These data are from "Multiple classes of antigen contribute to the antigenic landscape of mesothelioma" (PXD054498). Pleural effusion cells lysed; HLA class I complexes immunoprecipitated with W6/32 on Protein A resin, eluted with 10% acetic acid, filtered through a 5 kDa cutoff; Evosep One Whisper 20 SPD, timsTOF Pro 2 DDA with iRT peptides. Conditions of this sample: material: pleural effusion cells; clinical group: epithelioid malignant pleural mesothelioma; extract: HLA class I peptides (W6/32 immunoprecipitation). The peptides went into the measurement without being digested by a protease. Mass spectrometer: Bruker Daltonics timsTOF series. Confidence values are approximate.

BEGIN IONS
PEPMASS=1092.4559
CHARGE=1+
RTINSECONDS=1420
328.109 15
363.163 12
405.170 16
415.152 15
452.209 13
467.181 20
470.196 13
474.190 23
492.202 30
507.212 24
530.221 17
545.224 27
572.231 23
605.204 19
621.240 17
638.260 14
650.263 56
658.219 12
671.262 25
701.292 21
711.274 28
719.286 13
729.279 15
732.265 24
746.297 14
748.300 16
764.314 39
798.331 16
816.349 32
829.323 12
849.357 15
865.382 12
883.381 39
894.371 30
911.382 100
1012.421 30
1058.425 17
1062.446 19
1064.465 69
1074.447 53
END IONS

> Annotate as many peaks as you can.
405.170  b3+
474.190  b4-H2O+
492.202  b4+
530.221  y4+
545.224  b5-H2O+
650.263  b6+
671.262  y6-NH3+
746.297  b7-H2O+
764.314  b7+
798.331  y7-H2O+
816.349  y7+
883.381  a8+
894.371  b8-NH3+
911.382  b8+
1074.447  p-H2O+

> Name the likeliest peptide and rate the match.
FEQSASNFY (99%)

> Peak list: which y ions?
y4 and y7.

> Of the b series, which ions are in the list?
b3, b4, b6, b7 and b8.

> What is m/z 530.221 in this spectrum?
mz=530.221; ion=y4+; description=the last 4 residues (SNFY), charge 1+

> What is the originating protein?
Bridging integrator 2 (BIN2, Q9UBW5), residues 43 to 51.